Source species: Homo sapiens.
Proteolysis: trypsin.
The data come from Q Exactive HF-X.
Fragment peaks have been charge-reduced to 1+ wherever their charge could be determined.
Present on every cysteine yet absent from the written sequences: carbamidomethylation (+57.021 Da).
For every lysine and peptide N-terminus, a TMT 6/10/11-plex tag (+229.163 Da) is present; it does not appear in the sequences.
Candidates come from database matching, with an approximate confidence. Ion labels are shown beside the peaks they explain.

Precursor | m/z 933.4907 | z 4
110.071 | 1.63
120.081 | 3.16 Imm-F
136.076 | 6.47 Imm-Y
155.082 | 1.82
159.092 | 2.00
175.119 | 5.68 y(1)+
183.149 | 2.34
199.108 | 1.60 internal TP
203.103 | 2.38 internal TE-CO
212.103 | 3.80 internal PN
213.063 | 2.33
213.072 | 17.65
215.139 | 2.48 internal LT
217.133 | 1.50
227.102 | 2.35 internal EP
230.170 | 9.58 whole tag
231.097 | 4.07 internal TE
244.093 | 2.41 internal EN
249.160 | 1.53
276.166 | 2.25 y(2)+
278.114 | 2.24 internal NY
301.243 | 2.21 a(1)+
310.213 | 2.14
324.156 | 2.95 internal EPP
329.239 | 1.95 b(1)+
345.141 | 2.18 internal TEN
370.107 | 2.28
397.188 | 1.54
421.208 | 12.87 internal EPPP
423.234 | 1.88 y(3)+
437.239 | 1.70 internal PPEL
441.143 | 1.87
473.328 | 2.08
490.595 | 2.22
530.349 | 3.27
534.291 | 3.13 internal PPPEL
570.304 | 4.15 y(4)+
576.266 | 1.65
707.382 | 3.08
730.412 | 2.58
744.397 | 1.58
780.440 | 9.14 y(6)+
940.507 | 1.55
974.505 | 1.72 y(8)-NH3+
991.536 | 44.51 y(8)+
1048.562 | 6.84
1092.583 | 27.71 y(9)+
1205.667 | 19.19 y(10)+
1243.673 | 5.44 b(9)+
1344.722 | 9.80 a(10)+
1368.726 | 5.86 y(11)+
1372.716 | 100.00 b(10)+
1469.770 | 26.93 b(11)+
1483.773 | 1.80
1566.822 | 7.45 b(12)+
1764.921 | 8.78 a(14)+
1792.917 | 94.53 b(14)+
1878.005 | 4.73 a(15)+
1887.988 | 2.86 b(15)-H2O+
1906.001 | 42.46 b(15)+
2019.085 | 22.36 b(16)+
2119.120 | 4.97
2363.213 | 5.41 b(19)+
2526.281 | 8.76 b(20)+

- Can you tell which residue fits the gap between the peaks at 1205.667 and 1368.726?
  The residue matching the gap of 163.059 is tyrosine (Y), residue mass 163.063.

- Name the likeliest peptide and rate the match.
  VNSQRPFNAEPPPELLTENYITPNPIFFTR
Chance of being right: 0.99
Other candidates: -

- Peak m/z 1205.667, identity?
  The m/z 1205.667 peak is y(10)+, meaning the last 10 residues (ITPNPIFFTR), charge 1+.

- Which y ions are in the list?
  y1, y2, y3, y4, y6, y8, y9, y10 and y11.